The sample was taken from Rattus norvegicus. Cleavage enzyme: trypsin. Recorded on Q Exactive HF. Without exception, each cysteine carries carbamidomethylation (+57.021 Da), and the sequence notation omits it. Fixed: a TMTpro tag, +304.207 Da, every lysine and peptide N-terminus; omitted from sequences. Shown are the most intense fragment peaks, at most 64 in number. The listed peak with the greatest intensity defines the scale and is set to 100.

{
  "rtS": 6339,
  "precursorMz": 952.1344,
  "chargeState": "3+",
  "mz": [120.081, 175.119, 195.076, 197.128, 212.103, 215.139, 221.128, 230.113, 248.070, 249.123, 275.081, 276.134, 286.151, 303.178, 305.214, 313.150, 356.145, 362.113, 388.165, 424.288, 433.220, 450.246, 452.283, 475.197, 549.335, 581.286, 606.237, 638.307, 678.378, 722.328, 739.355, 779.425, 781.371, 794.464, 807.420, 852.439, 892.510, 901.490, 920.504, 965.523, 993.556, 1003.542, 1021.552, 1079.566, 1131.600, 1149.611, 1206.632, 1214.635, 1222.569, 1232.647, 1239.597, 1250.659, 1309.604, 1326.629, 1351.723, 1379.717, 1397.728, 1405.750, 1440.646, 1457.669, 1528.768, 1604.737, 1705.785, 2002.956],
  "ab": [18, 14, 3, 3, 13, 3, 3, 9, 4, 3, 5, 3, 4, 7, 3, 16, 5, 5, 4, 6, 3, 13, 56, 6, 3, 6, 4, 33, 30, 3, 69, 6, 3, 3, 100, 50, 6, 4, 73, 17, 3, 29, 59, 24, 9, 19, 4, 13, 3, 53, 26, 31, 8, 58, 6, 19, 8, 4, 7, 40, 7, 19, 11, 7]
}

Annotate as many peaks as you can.
175.119 (y1), 303.178 (y2), 450.246 (y3), 581.286 (y4), 638.307 (y5), 739.355 (y6), 852.439 (y7), 965.523 (y8), 1079.566 (y9), 1239.597 (y10), 1326.629 (y11), 1457.669 (y12), 1604.737 (y13), 1705.785 (y14), 452.283 (b1), 549.335 (b2), 678.378 (b3), 807.420 (b4), 920.504 (b5), 1021.552 (b6), 1149.611 (b7), 1250.659 (b8), 1397.728 (b9), 1528.768 (b10), 2002.956 (b14), 286.151 (y2-NH3), 433.220 (y3-NH3), 722.328 (y6-NH3), 1222.569 (y10-NH3), 1309.604 (y11-NH3), 1440.646 (y12-NH3), 1003.542 (b6-H2O), 1131.600 (b7-H2O), 1232.647 (b8-H2O), 1379.717 (b9-H2O), 424.288 (a1), 779.425 (a4), 892.510 (a5), 993.556 (a6), 197.128 (int. LT-H2O), 212.103 (int. TQ-H2O), 215.139 (int. LT), 221.128 (int. TF-CO), 230.113 (int. TQ), 248.070 (int. SC), 249.123 (int. TF), 275.081 (int. CN), 276.134 (int. FQ), 356.145 (int. PEE), 362.113 (int. SCN), 388.165 (int. CNL), 475.197 (int. SCNL), 120.081 (Imm-F), 305.214 (cleaved tag)

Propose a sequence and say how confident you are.
FPEELTQTFMSCNLITGMFQR (almost certain, 99%)

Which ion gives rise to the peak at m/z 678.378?
Peak m/z 678.378 -> b3: the first 3 residues (FPE), charge 1+.